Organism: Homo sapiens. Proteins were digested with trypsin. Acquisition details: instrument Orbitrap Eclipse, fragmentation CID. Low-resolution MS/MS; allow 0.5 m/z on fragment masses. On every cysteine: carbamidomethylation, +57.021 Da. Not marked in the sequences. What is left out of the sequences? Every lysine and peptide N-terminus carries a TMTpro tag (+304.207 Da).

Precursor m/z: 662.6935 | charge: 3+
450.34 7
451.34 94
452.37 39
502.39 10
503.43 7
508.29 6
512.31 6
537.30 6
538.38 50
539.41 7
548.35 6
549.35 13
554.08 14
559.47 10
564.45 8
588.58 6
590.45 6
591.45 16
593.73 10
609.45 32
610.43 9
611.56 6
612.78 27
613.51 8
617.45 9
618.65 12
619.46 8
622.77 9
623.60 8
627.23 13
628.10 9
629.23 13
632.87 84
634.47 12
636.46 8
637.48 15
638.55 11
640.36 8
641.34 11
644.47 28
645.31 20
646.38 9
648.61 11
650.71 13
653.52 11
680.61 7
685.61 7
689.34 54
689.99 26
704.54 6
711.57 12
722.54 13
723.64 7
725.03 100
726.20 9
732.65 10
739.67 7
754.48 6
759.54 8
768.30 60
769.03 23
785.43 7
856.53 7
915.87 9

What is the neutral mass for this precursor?
That works out to 1985.059 Da: (m/z − 1.00728) × 3.

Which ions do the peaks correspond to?
ion	m/z
y(1) +K	451.34
y(2) +S	538.38
y(3) +A	609.45
y(4) +L	722.54
b(5)	856.53
b(6)++ +F	502.39
b(7)++ +N	559.47
b(8)++ +F	632.87
b(10)++ +LA	725.03
b(11)++ +S	768.30
y(4)-H2O	704.54
b(9)++ or y(9)++	689.34
y(1) isotope	452.37
y(2) isotope	539.41
y(4) isotope	723.64

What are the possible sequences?
SAFDMFNFLASK
ID confidence: almost certain